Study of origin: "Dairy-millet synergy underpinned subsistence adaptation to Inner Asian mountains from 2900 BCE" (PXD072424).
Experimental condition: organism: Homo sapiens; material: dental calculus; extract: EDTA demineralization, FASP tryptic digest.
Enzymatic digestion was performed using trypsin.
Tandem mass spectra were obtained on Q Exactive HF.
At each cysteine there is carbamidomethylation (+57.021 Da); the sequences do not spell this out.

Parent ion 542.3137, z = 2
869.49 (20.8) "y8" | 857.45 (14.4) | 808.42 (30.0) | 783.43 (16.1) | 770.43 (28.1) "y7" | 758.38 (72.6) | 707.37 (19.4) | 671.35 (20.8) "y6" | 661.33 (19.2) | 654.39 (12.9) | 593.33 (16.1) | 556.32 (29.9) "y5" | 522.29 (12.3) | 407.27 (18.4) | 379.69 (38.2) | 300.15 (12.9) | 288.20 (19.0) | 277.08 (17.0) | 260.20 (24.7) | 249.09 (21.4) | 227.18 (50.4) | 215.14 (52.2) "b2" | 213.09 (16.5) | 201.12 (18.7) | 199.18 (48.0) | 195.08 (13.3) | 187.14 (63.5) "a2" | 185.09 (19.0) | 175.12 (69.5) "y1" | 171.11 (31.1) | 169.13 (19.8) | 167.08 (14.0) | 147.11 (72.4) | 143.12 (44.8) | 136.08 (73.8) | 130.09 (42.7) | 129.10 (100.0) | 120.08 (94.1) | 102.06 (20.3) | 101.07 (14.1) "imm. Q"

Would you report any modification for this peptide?
Yes. To report: deamidation on N5.

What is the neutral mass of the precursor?
(m/z − 1.00728) × 2 = 1082.613 Da.

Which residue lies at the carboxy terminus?
The residue is arginine (R).

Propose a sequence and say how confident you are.
TLVVN[+0.9840]GVPQR
Probability correct: 0.98

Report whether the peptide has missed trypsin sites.
Missed cleavages: none.

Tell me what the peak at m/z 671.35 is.
Assignment for m/z 671.35: y6, i.e. the last 6 residues (NGVPQR), charge 1+.

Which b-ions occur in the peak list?
b2.

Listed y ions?
y1, y5, y6, y7 and y8.